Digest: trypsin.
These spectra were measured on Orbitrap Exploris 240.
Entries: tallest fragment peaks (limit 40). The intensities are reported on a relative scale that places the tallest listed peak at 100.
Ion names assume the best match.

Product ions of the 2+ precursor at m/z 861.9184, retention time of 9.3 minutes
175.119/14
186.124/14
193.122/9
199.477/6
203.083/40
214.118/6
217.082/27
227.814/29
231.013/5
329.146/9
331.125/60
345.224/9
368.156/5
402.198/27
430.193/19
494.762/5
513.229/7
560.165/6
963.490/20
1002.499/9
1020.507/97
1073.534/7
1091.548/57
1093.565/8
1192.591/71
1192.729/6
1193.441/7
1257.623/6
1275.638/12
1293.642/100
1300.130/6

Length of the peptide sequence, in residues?
The peptide has 16 residues.

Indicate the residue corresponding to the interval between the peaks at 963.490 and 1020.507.
gap=57.017; residue=glycine (G); residue mass=57.021

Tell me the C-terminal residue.
Arginine (R).

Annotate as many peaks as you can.
175.119 is y1, 186.124 is internal NV-CO, 214.118 is internal NV, 217.082 is b2, 329.146 is internal DNV, 331.125 is b3, 345.224 is y3, 402.198 is a4, 430.193 is b4, 513.229 is b5-H2O, 963.490 is y8, 1002.499 is y9-H2O, 1020.507 is y9, 1073.534 is y10-H2O, 1091.548 is y10, 1192.591 is y11, 1275.638 is y12-H2O, 1293.642 is y12

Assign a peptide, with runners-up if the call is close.
TDNVTTAGTPYQEAVR - confident

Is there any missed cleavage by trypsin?
Missed cleavages: none.

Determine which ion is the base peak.
The signal at m/z 1293.642 is annotated y12: the last 12 residues (TTAGTPYQEAVR), charge 1+.